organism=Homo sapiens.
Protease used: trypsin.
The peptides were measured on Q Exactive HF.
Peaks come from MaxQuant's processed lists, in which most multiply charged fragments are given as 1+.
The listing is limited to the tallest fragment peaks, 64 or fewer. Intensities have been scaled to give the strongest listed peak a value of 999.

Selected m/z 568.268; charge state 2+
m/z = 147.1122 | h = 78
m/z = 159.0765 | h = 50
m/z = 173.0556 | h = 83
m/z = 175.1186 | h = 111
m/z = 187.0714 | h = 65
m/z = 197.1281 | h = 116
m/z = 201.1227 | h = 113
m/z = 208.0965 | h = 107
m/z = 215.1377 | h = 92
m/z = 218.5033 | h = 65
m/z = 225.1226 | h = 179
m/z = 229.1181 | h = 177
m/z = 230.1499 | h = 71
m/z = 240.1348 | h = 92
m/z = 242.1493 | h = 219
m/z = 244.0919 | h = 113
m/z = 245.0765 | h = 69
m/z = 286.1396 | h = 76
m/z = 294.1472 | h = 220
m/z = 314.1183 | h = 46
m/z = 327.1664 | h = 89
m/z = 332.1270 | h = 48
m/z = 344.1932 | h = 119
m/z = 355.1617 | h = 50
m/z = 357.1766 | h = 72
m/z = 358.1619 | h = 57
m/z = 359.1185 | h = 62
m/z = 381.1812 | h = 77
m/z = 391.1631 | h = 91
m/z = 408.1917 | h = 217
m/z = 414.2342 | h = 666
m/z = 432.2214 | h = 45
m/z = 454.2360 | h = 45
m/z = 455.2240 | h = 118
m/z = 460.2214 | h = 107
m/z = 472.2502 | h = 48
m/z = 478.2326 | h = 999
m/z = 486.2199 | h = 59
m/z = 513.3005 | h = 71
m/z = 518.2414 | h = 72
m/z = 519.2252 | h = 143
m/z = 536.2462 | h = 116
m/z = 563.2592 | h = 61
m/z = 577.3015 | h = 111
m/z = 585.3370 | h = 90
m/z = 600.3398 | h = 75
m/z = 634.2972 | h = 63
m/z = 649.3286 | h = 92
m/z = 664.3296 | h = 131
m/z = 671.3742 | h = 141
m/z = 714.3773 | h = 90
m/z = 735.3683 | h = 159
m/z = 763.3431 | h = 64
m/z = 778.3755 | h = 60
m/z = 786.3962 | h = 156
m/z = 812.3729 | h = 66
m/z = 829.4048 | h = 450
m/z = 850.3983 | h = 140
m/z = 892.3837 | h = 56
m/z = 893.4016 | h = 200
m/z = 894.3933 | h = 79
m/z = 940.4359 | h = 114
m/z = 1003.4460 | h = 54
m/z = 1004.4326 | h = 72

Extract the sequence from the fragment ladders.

Neutral mass 1134.521 Da (precursor m/z 568.268, 2+).

Starting from water plus a proton (19.018), the y series reads from the C-terminus:
y1 147.1122: +128.0944 = K
y2 294.1472: +147.0350 = M(+15.99)
y3 381.1812: +87.0340 = S
y4 478.2326: +97.0514 = P
y5 577.3015: +99.0689 = V
y6 664.3296: +87.0281 = S
y7 735.3683: +71.0387 = A
y8 850.3983: +115.0300 = D
From the last y ion to the intact peptide (MH+): 285.13 = a gap consistent with E + R, or V + W

Reading the b ions from the N-terminus, with a proton (1.007) as the start:
b2 173.0556: +172.0483 = a gap consistent with D + G
b3 286.1396: +113.0840 = L/I

From these steps alone: <gap 172.0483>LDASVPSM[Oxidation]K. L stands for leucine or isoleucine, which have the same mass.

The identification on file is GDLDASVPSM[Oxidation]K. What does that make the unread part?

Gap 172.0483 -> GD (172.048)
Total: 1134.523 Da calculated, 1134.521 Da from the precursor.

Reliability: confident
Interpreted peaks: 147.1122 y1; 173.0556 b2; 230.1499 y2-CH4SO; 286.1396 b3; 294.1472 y2; 314.1183 internal-PSM[Oxidation]-H2O; 332.1270 internal-PSM[Oxidation]; 381.1812 y3; 414.2342 y4-CH4SO; 460.2214 y4-H2O; 478.2326 y4; 513.3005 y5-CH4SO; 577.3015 y5; 664.3296 y6; 671.3742 y7-CH4SO; 735.3683 y7; 786.3962 y8-CH4SO; 850.3983 y8